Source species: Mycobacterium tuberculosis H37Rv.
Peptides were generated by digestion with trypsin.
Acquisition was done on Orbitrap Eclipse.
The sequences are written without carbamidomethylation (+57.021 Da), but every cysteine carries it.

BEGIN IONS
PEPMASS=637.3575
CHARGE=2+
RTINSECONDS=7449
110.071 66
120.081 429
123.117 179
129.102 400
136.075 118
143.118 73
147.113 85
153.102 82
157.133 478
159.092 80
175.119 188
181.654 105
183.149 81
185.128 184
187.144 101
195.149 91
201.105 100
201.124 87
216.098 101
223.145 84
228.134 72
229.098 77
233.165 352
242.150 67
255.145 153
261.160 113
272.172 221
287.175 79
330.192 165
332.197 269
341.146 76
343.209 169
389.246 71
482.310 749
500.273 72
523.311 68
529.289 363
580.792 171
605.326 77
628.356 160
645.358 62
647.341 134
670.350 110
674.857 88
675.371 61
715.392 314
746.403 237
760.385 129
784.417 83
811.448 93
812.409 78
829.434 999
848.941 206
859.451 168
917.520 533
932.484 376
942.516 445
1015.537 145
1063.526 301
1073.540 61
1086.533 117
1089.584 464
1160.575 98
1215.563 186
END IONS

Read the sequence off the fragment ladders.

The precursor's neutral mass is 1272.700 Da, given m/z 637.3575 and charge 2+.

y ions read from the C-terminal end; the starting point is water plus a proton (19.018):
y1 175.119: +156.101 = R
y2 272.172: +97.053 = P
y3 343.209: +71.037 = A
y4 529.289: +186.080 = W
y5 628.356: +99.067 = V
y6 715.392: +87.036 = S
y7 829.434: +114.042 = N
y8 942.516: +113.082 = L/I
y9 1089.584: +147.068 = F
Whole peptide (MH+) minus the last y ion: 184.12 = possibly A + L/I

b series, read from the N-terminus, starting from a proton (1.007):
b2 185.128: +184.121 = possibly A + L/I
b3 332.197: +147.069 = F

Putting the steps together: [184.121]FLNSVWAPR. This is not a full sequence. Any L could be I.

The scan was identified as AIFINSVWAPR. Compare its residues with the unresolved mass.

The gap of 184.121 is AI, calculated 184.121.
The whole peptide comes to 1272.698 Da, against 1272.700 measured.

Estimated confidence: 99%
What each peak is: 829.434 y(7)+, 157.133 a(2)+, 1089.584 y(9)+, 942.516 y(8)+, 120.081 immonium F, 529.289 y(4)+, 233.165 internal-IF-CO, 715.392 y(6)+, 332.197 b(3)+, 272.172 y(2)+, 175.119 y(1)+, 185.128 b(2)+, 343.209 y(3)+, 628.356 y(5)+, 255.145 y(2)-NH3+, 261.160 internal-IF, 159.092 immonium W, 812.409 y(7)-NH3+, 228.134 internal-IN